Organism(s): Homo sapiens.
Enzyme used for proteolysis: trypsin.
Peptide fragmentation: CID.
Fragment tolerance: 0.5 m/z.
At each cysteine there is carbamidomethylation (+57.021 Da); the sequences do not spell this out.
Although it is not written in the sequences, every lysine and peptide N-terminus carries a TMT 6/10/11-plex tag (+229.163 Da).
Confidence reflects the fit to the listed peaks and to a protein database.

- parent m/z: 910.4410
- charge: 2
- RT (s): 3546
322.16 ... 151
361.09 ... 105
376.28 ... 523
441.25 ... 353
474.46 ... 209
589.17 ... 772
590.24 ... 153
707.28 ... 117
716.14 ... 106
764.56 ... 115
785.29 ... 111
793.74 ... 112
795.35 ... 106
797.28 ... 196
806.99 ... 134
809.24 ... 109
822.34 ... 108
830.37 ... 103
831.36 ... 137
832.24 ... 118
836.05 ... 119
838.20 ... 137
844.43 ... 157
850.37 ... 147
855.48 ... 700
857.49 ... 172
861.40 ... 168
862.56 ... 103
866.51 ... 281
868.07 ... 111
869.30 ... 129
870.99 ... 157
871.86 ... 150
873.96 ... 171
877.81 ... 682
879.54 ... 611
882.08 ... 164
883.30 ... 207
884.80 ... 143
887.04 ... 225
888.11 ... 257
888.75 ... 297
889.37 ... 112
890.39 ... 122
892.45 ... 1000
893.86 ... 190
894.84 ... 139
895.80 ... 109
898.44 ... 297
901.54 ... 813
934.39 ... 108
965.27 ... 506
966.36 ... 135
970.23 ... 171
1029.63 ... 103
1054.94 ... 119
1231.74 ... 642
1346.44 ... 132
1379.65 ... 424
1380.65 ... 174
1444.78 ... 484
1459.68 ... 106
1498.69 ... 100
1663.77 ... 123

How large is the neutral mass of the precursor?
Evaluating 2 × (m/z − 1.00728) gives 1818.867 Da.

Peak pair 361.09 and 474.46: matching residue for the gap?
A difference of 113.37 is observed; it matches leucine or isoleucine (L/I), residue mass 113.08.

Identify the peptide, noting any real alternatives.
MLDNFDCFGDK
Confidence: 99%
Competing matches: none in contention

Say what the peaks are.
b1 = 361.09, y1 = 376.28, b2 = 474.46, b3 = 589.17, b3 isotope = 590.24, b5 = 850.37, y5 = 855.48, parent-H2O 2+ = 901.54, b6 = 965.27, b6 isotope = 966.36, y8 = 1231.74, y9 = 1346.44, b10 = 1444.78, y10 = 1459.68